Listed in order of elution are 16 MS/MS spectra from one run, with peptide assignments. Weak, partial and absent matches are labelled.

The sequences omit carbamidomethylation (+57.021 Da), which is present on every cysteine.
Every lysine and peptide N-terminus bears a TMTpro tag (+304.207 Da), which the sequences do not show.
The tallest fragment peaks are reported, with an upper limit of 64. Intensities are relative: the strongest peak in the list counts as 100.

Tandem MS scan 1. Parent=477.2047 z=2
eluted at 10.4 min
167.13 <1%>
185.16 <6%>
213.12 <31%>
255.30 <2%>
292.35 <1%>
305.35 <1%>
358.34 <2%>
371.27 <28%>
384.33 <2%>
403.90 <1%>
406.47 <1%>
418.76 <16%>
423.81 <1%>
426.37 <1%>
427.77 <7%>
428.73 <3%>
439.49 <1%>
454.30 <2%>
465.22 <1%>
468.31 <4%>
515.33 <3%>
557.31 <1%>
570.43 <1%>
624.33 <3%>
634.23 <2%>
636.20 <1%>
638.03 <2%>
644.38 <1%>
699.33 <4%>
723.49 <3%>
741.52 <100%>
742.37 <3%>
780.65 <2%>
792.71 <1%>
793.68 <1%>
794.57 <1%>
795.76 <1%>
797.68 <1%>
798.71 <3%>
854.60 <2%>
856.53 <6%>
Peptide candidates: not identified

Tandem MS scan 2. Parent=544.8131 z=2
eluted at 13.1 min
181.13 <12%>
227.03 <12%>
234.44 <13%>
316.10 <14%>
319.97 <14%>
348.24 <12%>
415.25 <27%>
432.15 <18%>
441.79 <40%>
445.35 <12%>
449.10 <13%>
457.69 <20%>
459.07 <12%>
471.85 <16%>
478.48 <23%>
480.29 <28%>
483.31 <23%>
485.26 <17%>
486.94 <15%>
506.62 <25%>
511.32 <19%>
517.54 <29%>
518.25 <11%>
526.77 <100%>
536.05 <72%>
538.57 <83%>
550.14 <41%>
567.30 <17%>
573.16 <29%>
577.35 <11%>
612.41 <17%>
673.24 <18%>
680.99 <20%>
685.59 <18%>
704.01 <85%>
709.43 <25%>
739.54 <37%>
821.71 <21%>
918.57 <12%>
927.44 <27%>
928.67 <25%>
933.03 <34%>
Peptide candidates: unknown

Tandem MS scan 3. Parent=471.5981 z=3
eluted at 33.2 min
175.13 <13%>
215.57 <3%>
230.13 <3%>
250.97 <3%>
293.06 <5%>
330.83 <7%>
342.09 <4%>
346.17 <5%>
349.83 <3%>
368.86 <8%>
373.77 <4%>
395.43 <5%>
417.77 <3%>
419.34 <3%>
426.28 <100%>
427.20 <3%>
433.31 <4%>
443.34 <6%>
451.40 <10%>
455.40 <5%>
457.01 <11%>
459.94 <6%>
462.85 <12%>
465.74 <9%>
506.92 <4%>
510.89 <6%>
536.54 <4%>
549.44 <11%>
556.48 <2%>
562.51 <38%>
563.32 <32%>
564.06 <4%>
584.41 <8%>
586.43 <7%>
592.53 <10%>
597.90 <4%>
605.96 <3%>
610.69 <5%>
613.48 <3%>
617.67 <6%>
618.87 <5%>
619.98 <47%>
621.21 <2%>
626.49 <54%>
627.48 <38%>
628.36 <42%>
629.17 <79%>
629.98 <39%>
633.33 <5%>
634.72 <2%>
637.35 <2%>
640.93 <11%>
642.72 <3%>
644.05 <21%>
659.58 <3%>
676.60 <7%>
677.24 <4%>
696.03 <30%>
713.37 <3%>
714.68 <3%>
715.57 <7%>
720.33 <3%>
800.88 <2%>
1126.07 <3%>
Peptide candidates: no confident match

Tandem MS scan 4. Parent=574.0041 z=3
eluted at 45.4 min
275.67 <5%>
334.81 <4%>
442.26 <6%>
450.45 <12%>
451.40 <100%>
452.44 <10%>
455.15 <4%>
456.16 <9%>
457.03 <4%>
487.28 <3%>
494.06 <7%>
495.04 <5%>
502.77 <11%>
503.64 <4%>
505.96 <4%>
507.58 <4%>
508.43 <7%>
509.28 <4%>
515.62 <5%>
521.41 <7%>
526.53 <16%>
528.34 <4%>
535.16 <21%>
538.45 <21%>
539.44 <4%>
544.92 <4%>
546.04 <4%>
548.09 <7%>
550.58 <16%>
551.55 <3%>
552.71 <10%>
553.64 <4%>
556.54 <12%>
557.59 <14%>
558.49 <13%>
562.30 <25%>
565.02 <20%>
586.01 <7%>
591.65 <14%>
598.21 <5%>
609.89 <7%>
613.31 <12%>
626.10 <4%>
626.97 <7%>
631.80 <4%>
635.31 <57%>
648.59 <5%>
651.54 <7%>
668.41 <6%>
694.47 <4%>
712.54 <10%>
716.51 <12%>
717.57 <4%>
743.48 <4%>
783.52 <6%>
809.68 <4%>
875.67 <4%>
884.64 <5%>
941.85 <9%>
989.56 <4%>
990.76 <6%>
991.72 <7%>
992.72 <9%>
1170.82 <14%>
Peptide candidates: unassigned

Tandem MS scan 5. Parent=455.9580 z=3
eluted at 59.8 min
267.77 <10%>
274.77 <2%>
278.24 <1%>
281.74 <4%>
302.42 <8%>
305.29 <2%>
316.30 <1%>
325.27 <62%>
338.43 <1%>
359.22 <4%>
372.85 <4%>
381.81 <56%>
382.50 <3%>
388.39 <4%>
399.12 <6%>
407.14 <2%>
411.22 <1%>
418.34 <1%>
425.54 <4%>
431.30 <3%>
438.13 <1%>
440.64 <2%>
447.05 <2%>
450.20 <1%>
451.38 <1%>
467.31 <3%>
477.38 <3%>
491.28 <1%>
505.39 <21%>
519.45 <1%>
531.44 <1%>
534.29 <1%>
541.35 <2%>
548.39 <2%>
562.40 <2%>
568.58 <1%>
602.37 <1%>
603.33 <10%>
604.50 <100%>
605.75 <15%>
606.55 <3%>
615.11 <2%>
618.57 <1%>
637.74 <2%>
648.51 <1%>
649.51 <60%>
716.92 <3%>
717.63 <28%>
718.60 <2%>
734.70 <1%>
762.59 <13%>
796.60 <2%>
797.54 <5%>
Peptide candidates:
1. GEIITPK, 0.80
Explained peaks: 649.51: y3, 325.27: y3^2+, 762.59: y4, 381.81: y4^2+, 604.50: b3, 717.63: b4, 359.22: b4^2+, 372.85: y4-H2O^2+, 718.60: b4 isotope

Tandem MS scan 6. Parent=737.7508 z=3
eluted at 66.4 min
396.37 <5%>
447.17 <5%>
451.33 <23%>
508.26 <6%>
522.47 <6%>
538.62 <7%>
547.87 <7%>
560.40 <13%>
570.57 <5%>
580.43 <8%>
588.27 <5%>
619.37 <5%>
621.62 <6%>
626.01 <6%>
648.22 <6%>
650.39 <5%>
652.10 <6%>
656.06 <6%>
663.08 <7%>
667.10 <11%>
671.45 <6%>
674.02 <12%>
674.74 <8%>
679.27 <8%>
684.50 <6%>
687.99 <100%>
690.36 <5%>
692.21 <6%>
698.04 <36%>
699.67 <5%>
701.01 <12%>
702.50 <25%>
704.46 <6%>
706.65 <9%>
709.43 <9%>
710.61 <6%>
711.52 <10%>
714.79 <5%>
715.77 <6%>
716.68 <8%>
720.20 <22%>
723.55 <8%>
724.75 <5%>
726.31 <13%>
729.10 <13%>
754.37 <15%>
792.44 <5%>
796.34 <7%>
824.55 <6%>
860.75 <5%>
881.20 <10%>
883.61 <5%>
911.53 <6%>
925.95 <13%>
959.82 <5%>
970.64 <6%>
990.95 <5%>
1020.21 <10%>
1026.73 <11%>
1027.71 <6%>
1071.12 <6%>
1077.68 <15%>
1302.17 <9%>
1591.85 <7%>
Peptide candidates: unassigned

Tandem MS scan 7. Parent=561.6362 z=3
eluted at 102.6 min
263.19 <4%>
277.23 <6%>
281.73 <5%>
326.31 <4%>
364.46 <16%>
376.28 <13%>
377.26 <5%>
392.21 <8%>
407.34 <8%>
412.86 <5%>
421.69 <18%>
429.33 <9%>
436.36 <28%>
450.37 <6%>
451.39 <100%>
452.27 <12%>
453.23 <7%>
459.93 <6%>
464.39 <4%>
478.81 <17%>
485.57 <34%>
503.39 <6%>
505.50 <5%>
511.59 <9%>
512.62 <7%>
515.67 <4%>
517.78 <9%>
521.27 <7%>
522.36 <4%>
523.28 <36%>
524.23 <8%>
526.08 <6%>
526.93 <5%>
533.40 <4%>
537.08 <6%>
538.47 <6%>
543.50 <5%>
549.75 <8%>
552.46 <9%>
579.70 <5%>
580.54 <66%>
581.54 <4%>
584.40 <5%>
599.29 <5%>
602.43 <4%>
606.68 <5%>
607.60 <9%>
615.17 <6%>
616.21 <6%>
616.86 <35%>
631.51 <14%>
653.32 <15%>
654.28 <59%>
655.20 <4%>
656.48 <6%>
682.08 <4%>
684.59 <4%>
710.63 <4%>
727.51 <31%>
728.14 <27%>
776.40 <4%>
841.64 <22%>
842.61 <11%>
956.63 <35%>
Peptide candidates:
1. APASPFREAYNR, 0.50
Explained peaks: 452.27: y3, 523.28: y4, 654.28: y11^2+, 376.28: b1, 631.51: b4, 517.78: y8-H2O^2+, 429.33: b6-H2O^2+, 607.60: b9-H2O^2+, 524.23: y4 isotope

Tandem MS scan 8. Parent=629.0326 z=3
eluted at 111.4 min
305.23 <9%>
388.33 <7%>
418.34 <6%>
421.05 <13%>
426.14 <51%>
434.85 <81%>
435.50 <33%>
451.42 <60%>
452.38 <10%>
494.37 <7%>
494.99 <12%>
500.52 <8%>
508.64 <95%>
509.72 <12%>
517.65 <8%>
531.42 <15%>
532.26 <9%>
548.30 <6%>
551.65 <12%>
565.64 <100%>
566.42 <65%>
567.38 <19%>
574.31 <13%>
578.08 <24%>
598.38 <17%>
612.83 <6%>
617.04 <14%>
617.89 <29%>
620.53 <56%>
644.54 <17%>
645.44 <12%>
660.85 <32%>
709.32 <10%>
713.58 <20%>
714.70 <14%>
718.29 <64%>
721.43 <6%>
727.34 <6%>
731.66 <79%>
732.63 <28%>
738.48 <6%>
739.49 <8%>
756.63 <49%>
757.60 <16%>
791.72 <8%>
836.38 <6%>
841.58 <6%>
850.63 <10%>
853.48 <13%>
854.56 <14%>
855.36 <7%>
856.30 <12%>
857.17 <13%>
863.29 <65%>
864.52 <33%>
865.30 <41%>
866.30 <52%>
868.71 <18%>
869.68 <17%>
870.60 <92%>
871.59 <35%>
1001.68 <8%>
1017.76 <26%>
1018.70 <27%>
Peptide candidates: not identified

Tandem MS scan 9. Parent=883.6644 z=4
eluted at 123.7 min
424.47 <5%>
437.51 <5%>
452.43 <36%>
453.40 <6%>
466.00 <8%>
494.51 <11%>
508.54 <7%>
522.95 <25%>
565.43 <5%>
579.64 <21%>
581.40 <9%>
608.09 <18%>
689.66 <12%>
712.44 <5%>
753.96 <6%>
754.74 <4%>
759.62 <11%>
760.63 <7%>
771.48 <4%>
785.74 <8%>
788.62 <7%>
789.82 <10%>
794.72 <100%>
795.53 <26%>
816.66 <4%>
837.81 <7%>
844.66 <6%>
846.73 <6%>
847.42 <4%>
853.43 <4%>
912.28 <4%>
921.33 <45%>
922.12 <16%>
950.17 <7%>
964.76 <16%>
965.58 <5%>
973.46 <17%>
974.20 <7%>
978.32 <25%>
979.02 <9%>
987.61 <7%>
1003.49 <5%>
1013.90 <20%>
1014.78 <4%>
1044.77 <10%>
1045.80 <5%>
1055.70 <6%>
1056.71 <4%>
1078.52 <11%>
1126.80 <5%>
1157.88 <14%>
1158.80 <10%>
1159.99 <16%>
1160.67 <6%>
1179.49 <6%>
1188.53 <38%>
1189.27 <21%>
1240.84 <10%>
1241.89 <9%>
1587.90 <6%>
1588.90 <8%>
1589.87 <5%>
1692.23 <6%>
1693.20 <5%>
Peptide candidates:
1. FPPLGGGGGIGYEANPGVPPATMSGSM[Oxidation]M[Oxidation]GSDMR, 0.30
2. FPPLGGGGGIGYEANPGVPPATMSGSM[Oxidation]MGSDM[Oxidation]R, 0.20
3. FPPLGGGGGIGYEANPGVPPATM[Oxidation]SGSMM[Oxidation]GSDMR, 0.15
4. FPPLGGGGGIGYEANPGVPPATM[Oxidation]SGSMMGSDM[Oxidation]R, 0.10
Explained peaks (best match): 508.54: y4, 565.43: y5, 712.44: y6, 1003.49: y9, 1587.90: y15, 794.72: y15^2+, 921.33: y18^2+, 978.32: y19^2+, 1013.90: y20^2+, 452.43: b1, 759.62: b4, 816.66: b5, 987.61: b8, 494.51: b8^2+, 1044.77: b9, 522.95: b9^2+, 1157.88: b10, 579.64: b10^2+, 608.09: b11^2+, 689.66: b12^2+, 789.82: b14^2+, 973.46: b18^2+, 424.47: a1, 788.62: a5, 453.40: b1 isotope, 1045.80: b9 isotope, 1158.80: b10 isotope

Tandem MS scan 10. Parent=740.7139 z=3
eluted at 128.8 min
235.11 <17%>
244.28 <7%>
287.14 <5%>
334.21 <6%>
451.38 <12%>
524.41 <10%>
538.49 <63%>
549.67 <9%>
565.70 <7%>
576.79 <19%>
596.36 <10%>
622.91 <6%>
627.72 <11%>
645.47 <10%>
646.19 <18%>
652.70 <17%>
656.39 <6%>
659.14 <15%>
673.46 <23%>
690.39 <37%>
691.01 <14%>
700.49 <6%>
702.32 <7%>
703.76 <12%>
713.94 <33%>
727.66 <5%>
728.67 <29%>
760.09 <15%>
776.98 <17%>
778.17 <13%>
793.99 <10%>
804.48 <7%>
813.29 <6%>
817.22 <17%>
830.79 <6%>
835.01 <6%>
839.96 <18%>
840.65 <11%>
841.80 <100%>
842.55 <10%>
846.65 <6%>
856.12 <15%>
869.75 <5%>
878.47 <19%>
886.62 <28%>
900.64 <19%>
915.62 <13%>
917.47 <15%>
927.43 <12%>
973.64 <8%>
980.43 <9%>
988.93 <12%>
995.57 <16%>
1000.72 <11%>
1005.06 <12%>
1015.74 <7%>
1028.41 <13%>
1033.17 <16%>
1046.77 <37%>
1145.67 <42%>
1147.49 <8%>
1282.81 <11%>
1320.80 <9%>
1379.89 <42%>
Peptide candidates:
1. LFYLPHVCSYTCLSR, 0.85
Modified residues: only the fixed ones
Explained peaks: 886.62: y7, 1046.77: y8, 1145.67: y9, 1282.81: y10, 1379.89: y11, 690.39: y11^2+, 565.70: b2, 728.67: b3, 841.80: b4, 538.49: b6^2+, 980.43: b13^2+, 244.28: y2-H2O, 869.75: y7-NH3, 659.14: b8-H2O^2+, 700.49: a3

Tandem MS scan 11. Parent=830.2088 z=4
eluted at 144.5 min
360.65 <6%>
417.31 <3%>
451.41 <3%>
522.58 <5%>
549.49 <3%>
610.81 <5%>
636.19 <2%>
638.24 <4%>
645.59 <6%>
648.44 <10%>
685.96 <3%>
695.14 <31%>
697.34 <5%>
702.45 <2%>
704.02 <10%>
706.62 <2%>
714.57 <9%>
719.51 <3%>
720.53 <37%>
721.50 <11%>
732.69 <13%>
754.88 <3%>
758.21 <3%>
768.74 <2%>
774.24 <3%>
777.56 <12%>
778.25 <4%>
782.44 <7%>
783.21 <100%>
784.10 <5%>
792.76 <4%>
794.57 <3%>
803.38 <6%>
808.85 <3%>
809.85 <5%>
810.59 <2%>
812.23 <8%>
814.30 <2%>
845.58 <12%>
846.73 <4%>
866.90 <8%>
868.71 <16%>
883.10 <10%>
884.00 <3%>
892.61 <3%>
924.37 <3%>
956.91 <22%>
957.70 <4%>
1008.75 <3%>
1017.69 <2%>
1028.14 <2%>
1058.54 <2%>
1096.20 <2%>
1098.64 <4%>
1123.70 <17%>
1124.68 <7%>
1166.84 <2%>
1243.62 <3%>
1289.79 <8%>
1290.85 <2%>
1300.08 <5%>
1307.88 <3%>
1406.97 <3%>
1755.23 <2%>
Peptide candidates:
1. IMVGSTDDPSVFSLPDSKLPGDK, 0.99
Modified residues: only the fixed ones
Explained peaks: 451.41: y1, 720.53: y4, 417.31: y5^2+, 783.21: y9^2+, 883.10: y11^2+, 956.91: y12^2+, 732.69: y15^3+, 648.44: b3, 1008.75: b7, 1123.70: b8, 1406.97: b11, 704.02: b11^2+, 777.56: b12^2+, 1300.08: b19^2+, 702.45: y4-H2O, 1289.79: b10-H2O, 695.14: b11-H2O^2+, 868.71: b14-H2O^2+, 721.50: y4 isotope, 1124.68: b8 isotope, 1290.85: b10-H2O isotope

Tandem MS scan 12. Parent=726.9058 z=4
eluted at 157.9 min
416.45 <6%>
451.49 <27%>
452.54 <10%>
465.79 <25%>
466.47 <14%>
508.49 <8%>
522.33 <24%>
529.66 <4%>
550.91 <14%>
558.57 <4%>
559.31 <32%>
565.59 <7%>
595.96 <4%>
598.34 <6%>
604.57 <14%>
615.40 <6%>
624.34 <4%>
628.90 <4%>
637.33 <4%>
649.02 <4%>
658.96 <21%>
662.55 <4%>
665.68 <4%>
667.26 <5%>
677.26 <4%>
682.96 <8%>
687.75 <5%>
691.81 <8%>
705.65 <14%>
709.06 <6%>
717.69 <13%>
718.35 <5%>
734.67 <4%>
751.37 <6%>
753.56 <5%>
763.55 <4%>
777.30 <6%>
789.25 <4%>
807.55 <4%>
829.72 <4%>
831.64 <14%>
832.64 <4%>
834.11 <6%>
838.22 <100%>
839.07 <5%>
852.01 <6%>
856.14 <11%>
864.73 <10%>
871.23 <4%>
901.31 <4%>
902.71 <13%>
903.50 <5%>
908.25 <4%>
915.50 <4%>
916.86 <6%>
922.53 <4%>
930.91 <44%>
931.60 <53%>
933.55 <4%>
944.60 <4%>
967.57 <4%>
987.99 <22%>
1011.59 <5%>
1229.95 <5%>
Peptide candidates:
1. LGEINVIGEPFLNVNCEHIK selected as M+1, 0.90
Modified residues: only the fixed ones
Explained peaks: 451.49: y1, 838.22: y11^2+, 559.31: y11^3+, 987.99: y14^2+, 658.96: y14^3+, 604.57: b3, 717.69: b4, 831.64: b5, 1229.95: b9, 902.71: y12^2+ or a6, 930.91: y13^2+ or b6, 452.54: y1 isotope, 832.64: b5 isotope

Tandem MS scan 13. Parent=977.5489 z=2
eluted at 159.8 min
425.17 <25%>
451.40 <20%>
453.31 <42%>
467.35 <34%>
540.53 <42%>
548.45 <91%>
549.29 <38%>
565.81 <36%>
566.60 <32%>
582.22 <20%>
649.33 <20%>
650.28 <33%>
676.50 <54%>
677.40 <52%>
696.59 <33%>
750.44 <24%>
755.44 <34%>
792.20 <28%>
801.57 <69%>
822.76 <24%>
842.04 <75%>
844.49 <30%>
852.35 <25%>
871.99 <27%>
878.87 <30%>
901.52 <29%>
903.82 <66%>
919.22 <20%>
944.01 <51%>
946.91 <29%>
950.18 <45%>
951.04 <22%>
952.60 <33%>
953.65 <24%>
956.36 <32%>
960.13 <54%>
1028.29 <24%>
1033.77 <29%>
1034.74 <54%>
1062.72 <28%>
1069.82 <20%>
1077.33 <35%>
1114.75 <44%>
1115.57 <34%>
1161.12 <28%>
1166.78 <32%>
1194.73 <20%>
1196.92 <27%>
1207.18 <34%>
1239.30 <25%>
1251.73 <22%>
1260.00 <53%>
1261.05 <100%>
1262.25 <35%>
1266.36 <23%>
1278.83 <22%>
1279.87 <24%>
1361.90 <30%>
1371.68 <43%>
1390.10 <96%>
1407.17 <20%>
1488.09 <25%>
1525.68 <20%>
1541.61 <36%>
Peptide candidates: no peptide assigned

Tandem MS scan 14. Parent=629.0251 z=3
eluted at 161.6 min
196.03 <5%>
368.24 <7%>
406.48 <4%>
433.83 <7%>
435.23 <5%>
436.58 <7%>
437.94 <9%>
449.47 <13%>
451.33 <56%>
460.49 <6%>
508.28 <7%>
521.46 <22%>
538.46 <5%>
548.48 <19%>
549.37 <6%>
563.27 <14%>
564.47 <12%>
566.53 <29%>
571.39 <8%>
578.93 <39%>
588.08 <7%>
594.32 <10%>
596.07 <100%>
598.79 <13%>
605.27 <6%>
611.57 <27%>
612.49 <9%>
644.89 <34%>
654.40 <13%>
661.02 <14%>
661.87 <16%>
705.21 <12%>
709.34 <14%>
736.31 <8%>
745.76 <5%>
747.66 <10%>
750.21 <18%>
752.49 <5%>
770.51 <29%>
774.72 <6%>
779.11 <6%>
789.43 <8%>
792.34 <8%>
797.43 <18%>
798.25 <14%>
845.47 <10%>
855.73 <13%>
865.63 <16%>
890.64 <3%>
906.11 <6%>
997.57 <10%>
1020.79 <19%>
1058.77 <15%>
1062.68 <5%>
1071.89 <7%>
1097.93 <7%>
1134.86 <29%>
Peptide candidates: unassigned

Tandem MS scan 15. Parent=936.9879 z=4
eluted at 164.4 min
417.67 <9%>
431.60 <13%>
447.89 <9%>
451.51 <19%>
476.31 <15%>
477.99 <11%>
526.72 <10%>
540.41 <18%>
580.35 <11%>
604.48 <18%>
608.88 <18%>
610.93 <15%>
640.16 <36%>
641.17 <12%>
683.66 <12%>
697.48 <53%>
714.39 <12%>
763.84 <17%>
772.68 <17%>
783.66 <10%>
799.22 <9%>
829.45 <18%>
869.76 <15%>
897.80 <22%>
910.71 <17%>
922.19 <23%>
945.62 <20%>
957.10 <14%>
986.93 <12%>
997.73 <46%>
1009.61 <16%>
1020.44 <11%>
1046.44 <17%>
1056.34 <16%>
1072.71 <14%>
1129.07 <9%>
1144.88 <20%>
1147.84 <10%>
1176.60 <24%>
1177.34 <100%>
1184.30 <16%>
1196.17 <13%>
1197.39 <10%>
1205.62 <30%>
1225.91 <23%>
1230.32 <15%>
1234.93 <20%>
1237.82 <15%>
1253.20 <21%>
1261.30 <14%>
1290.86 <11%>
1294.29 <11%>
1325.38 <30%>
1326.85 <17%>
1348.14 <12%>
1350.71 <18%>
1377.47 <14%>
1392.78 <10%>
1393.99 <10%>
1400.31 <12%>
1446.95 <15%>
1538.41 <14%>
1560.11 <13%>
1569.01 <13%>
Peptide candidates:
1. RGSGDTSSLIDPDTSLSELRESLSEVEEK, 0.90
Modified residues: only the fixed ones
Explained peaks: 451.51: y1, 580.35: y2, 1020.44: y15^2+, 714.39: y16^3+, 1176.60: y18^2+, 1290.86: y20^2+, 526.72: b8^2+, 640.16: b10^2+, 697.48: b11^2+, 897.80: b15^2+, 997.73: b17^2+, 1261.30: b21^2+

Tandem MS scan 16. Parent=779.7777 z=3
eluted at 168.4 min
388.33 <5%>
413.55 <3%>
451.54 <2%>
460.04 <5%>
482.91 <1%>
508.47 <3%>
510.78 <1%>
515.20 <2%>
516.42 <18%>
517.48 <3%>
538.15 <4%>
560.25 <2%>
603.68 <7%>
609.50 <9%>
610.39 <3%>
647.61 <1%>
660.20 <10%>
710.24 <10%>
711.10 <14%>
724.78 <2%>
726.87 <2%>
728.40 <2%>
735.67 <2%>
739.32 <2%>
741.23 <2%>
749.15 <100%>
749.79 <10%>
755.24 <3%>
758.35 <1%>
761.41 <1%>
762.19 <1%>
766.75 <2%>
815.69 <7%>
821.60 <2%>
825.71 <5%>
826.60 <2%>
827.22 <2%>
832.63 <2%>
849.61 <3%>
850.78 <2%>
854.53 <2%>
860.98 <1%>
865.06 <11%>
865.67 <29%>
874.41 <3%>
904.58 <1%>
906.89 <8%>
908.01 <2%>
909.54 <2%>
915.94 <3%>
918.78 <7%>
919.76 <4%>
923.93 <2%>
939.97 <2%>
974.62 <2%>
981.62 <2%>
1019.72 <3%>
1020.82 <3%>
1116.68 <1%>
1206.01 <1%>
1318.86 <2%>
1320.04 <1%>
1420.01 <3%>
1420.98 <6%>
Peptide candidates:
1. YYAFPQMITPLVTKG, 0.90
Modified residues: only the fixed ones
Explained peaks: 508.47: y2, 609.50: y3, 918.78: y6, 460.04: y6^2+, 1019.72: y7, 849.61: b4, 1318.86: b8, 660.20: b8^2+, 1420.01: b9, 710.24: b9^2+, 815.69: b11^2+, 865.06: b12^2+, 915.94: b13^2+, 610.39: y3 isotope, 919.76: y6 isotope, 1320.04: b8 isotope

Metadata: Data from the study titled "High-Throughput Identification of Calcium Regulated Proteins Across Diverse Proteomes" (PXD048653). Origin (species): Homo sapiens. Proteome integral solubility alteration (PISA) thermal stability assays were used to find proteins whose thermostability changes with calcium, across human cell lysate, yeast lysate and mouse mitochondria. In these runs, HEK293T lysates treated with EGTA, calcium, magnesium or calcium plus magnesium were heated over a 42-62 °C gradient, and the soluble fractions were TMTpro-multiplexed and fractionated. Enzyme: trypsin. Setup: Orbitrap Eclipse, CID. MS2 resolution: low (0.5 m/z tolerance).